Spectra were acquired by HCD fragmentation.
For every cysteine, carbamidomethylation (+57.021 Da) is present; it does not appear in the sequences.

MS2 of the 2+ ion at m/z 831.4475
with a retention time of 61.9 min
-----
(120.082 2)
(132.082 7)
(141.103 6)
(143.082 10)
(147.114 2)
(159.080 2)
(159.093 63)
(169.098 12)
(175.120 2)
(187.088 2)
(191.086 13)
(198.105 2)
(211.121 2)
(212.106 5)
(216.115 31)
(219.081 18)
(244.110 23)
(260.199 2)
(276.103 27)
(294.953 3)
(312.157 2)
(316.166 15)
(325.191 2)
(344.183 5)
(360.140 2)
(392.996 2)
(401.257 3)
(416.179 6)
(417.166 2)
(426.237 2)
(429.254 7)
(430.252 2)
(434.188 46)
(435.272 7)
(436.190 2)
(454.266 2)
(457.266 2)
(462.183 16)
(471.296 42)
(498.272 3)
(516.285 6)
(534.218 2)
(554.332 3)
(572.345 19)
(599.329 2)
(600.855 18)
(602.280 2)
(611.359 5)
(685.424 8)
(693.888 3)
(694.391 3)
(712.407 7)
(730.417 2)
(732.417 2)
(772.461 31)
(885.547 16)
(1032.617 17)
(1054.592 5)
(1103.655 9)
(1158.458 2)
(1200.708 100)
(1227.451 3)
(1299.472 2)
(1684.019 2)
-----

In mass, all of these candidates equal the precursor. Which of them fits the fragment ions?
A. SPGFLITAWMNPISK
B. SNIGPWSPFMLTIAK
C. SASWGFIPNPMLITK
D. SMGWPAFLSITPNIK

Pick D, SMGWPAFLSITPNIK. How many b and y ions match? 1 for A, 1 for B, 2 for C and 14 for D.

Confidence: very strong
Labelled peaks: 120.082 = imm. F; 141.103 = int PA-CO; 147.114 = y1; 159.093 = imm. W; 169.098 = int PA; 191.086 = a2; 212.106 = int PN; 216.115 = int GW-CO; 219.081 = b2; 244.110 = int GW; 260.199 = y2; 276.103 = b3; 316.166 = int PAF; 325.191 = int PNI; 426.237 = int ITPN; 429.254 = int PAFL; 434.188 = a4; 454.266 = y4-NH3; 462.183 = b4; 471.296 = y4; 516.285 = int PAFLS; 554.332 = y5-H2O; 572.345 = y5; 600.855 = y11++; 685.424 = y6; 772.461 = y7; 885.547 = y8; 1032.617 = y9; 1103.655 = y10; 1200.708 = y11